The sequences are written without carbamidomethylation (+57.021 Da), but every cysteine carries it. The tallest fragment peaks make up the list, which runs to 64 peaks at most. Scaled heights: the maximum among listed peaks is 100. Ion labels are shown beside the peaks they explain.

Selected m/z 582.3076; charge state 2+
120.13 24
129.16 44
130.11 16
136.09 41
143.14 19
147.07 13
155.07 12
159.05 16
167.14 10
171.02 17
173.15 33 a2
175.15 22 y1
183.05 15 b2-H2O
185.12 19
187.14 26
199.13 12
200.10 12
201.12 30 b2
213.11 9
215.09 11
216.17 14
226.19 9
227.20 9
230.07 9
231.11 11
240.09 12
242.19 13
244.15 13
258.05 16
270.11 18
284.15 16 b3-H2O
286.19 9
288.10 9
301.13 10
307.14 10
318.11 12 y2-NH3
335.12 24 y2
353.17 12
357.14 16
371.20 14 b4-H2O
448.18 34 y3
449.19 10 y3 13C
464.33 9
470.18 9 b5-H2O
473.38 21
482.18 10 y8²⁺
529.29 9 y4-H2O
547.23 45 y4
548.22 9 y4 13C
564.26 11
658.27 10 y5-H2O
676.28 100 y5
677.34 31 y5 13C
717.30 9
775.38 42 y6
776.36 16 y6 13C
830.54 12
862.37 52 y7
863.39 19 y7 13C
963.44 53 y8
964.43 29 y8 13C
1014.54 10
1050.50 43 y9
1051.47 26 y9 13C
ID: ISTSVEVLCR, 0.99
Molecular formula: C48H86N14O17S; Bond coverage: 9 of 9

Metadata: The sample was sourced from Plasmodium berghei anka. Conditions of this sample: strain: ANKA. Fragment m/z values are accurate only to about 0.5.